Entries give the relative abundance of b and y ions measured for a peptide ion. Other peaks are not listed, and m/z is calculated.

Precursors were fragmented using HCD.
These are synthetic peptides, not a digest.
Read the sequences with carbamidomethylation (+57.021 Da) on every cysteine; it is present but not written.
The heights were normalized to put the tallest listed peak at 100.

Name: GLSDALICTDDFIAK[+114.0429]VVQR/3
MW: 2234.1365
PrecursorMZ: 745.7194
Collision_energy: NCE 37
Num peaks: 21
171.113 26 b2
175.119 17 y1
258.145 7 b3
303.178 18 y2
373.172 6 b4
402.246 31 y3
407.748 3 y6 2+
444.209 10 b5
501.314 40 y4
557.293 10 b6
670.377 3 b7
743.452 36 y5
783.391 5 y12 2+
814.489 100 y6
927.573 43 y7
1074.642 26 y8
1189.669 18 y9
1304.696 26 y10
1405.743 28 y11
1565.774 24 y12
1678.858 4 y13

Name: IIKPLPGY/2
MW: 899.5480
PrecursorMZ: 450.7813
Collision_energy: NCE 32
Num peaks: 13
182.081 24 y1
227.175 11 b2
239.103 6 y2
331.734 2 b6 2+
336.155 100 y3
355.270 1 b3
449.239 9 y4
452.323 10 b4
546.292 21 y5
565.407 9 b5
674.387 89 y6
719.481 4 b7
787.471 26 y7

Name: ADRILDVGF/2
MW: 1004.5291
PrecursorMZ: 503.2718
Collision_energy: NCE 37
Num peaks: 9
166.086 64 y1
223.108 34 y2
342.687 1 b6 2+
343.172 11 b3
456.257 4 b4
569.341 6 b5
684.367 100 b6
783.436 8 b7
840.457 13 b8

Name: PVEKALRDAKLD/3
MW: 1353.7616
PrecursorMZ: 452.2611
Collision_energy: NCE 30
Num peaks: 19
134.045 63 y1
197.128 32 b2
247.129 29 y2
326.171 10 b3
359.198 5 y6 2+
375.224 7 y3
446.261 22 y4
451.259 7 y8 2+
455.261 7 b8 2+
490.780 5 b9 2+
515.306 27 y9 2+
525.303 5 b5
554.827 46 b10 2+
579.828 100 y10 2+
611.369 10 b11 2+
629.362 80 y11 2+
717.389 5 y6
901.510 10 y8
1029.605 5 y9

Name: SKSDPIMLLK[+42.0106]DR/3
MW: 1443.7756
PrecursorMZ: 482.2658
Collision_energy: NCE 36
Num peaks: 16
175.119 34 y1
216.134 11 b2
230.629 1 y3 2+
258.127 1 b5 2+
287.171 7 y4 2+
290.146 15 y2
303.166 5 b3
418.193 44 b4
460.251 68 y3
515.246 38 b5
573.336 100 y4
628.330 45 b6
686.420 90 y5
759.371 18 b7
817.460 69 y6
872.455 6 b8

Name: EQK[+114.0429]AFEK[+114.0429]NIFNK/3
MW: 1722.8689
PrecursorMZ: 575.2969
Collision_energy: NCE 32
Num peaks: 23
147.113 33 y1
258.108 8 b2
261.156 78 y2
408.224 100 y3
439.248 17 y6 2+
500.246 11 b3
503.769 7 y7 2+
521.308 41 y4
545.270 3 b7 2+
571.283 4 b4
577.304 12 y8 2+
602.291 2 b8 2+
612.822 9 y9 2+
635.351 72 y5
658.833 2 b9 2+
732.367 10 b10 2+
733.891 21 y10 2+
789.389 7 b11 2+
847.394 4 b6
877.489 27 y6
1006.532 15 y7
1153.600 11 y8
1224.637 5 y9

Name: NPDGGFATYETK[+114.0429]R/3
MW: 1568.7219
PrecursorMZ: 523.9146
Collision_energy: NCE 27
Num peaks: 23
175.119 13 y1
212.103 8 b2
259.656 6 y3 2+
324.177 3 y4 2+
327.130 3 b3
384.151 2 b4
405.709 27 y5 2+
417.257 14 y2
441.173 4 b5
456.233 14 y6 2+
491.751 7 y7 2+
518.305 77 y3
565.285 7 y8 2+
588.241 17 b6
622.307 3 y10 2+
647.347 100 y4
659.278 26 b7
679.820 4 y11 2+
728.347 9 y12 2+
760.326 19 b8
810.410 61 y5
911.458 21 y6
982.495 4 y7

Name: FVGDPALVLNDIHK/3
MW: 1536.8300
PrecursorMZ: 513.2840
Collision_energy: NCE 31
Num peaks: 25
147.113 9 y1
247.144 27 b2
284.172 39 y2
304.166 3 b3
370.208 5 y6 2+
397.256 15 y3
419.193 12 b4
419.743 4 y7 2+
476.285 6 y8 2+
511.803 4 y9 2+
512.283 10 y4
516.245 6 b5
560.330 81 y10 2+
587.282 27 b6
617.843 2 y11 2+
626.326 43 y5
646.354 11 y12 2+
695.888 3 y13 2+
700.366 23 b7
739.410 100 y6
799.435 5 b8
838.478 84 y7
951.562 42 y8
1022.599 15 y9
1119.652 6 y10

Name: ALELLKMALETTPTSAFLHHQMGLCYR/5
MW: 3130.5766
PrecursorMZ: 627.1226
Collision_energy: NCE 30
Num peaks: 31
175.119 4 y1
185.128 43 b2
306.152 2 y4 2+
314.171 14 b3
338.182 1 y2
427.255 10 b4
498.213 7 y3
532.742 12 y8 2+
540.339 8 b5
540.591 1 y13 3+
601.271 18 y9 2+
606.624 64 y15 3+
611.297 3 y4
640.307 8 y16 3+
657.813 8 y10 2+
668.318 12 y5
731.348 20 y11 2+
766.866 14 y12 2+
799.359 6 y6
810.382 47 y13 2+
860.906 36 y14 2+
870.512 13 b8
909.432 100 y15 2+
927.418 15 y7
959.956 8 y16 2+
983.596 5 b9
1010.480 4 y17 2+
1064.476 20 y8
1112.638 4 b10
1201.535 10 y9
1314.619 1 y10

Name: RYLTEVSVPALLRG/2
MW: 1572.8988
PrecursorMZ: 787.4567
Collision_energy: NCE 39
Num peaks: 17
232.140 40 y2
320.172 21 b2
345.224 21 y3
626.398 82 y6
663.346 52 b5
749.941 32 b13 2+
762.414 16 b6
812.499 60 y8
849.446 66 b7
911.567 87 y9
948.515 100 b8
1040.610 34 y10
1116.605 71 b10
1141.658 87 y11
1229.689 30 b11
1254.742 55 y12
1417.805 32 y13

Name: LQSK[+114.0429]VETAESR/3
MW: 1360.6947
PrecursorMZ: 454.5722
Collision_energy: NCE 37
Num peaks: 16
175.119 22 y1
231.619 2 y4 2+
242.150 36 b2
262.151 86 y2
282.143 2 y5 2+
286.164 1 b4 2+
329.182 5 b3
391.194 38 y3
462.231 66 y4
517.267 2 y8 2+
563.278 100 y5
571.320 2 b4
670.388 3 b5
692.321 87 y6
791.389 69 y7
1033.527 2 y8

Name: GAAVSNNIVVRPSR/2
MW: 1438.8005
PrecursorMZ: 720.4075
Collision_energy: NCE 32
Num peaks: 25
129.066 13 b2
175.119 53 y1
200.103 100 b3
299.171 24 b4
359.204 84 y3
386.203 12 b5
413.767 9 y7 2+
470.788 7 y8 2+
515.305 11 y4
527.809 13 y9 2+
571.325 27 y10 2+
614.289 12 b7
614.373 9 y5
620.860 20 y11 2+
656.378 38 y12 2+
691.897 12 y13 2+
713.442 21 y6
727.373 12 b8
826.526 7 y7
940.569 9 y8
1054.612 12 y9
1081.611 43 b11
1141.644 35 y10
1240.712 6 y11
1265.696 22 b13

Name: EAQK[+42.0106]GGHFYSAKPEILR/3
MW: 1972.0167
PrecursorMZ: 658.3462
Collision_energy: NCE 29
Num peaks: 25
175.119 12 y1
201.087 6 b2
314.195 17 y5 2+
329.146 7 b3
378.242 9 y6 2+
401.287 9 y3
457.277 5 y8 2+
499.251 4 b4
530.330 3 y4
538.809 6 y9 2+
574.262 1 b10 2+
612.343 11 y10 2+
627.382 100 y5
680.872 12 y11 2+
709.383 15 y12 2+
737.894 90 y13 2+
750.353 2 b7
755.477 11 y6
822.946 56 y14 2+
826.515 9 y7
886.976 11 y15 2+
913.547 18 y8
1076.610 13 y9
1218.554 2 b11
1223.678 7 y10